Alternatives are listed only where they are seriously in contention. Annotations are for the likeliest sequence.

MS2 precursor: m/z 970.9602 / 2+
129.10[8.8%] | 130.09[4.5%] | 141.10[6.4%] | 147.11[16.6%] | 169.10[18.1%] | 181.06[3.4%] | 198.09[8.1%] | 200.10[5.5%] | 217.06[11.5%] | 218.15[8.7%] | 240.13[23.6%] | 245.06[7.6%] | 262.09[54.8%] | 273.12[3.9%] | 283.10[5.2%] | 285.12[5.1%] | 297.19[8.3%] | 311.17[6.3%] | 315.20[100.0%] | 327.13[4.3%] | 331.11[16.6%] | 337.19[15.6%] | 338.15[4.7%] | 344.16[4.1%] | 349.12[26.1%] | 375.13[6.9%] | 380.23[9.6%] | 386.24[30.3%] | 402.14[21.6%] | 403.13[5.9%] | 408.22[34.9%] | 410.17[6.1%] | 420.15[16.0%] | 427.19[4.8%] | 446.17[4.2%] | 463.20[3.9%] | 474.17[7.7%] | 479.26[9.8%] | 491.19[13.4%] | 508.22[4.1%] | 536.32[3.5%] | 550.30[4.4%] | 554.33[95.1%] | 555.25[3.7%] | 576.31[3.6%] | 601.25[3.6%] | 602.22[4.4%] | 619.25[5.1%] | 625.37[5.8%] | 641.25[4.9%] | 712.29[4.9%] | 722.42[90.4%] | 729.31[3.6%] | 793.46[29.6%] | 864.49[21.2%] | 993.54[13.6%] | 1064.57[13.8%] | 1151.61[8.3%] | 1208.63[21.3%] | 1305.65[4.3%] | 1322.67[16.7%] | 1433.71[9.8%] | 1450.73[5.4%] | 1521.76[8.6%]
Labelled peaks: 129.10 -> y1-H2O; 130.09 -> y1-NH3; 141.10 -> int(AP-CO); 147.11 -> y1; 169.10 -> int(AP); 198.09 -> b2-CH4SO; 200.10 -> int(AQ); 218.15 -> y2; 240.13 -> int(AAP); 245.06 -> b2-NH3; 262.09 -> b2; 273.12 -> int(NSA); 285.12 -> b3-CH4SO; 297.19 -> y3-H2O; 311.17 -> int(AAPA); 315.20 -> y3; 331.11 -> b3-H2O; 337.19 -> int(APAP); 344.16 -> int(NSAA); 349.12 -> b3; 386.24 -> y4; 402.14 -> b4-H2O; 408.22 -> int(PAPAA); 420.15 -> b4; 427.19 -> b5-CH4SO; 463.20 -> a5; 474.17 -> b5-NH3; 491.19 -> b5; 554.33 -> y6; 555.25 -> b6-CH4SO; 602.22 -> b6-NH3; 619.25 -> b6; 625.37 -> y7; 722.42 -> y8; 793.46 -> y9; 864.49 -> y10; 993.54 -> y11; 1064.57 -> y12; 1151.61 -> y13; 1208.63 -> y14; 1305.65 -> y15-NH3; 1322.67 -> y15; 1433.71 -> y16-NH3; 1450.73 -> y16; 1521.76 -> y17
Candidate sequences:
1. M(+15.99)NSAAQNGSAEAAPAPAAPAK (confidence 0.99)
Formula: C79H129N25O30S | Mass error: +0.0 ppm | Backbone bonds with an ion: 18 of 20 | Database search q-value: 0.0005 | Taxon: Spodoptera frugiperda

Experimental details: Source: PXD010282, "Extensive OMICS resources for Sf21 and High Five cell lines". Organisms in this study: Spodoptera frugiperda and Trichoplusia ni. Conditions of this sample: strain: Sf21; material: cells; extract: tryptic peptides, high pH reversed-phase prefractionated; method: MaxQuant Andromeda peak list, HCD FTMS. Protease used: trypsin. These are deconvoluted peaks, so an ion of higher charge, the precursor included, can appear at its 1+ m/z.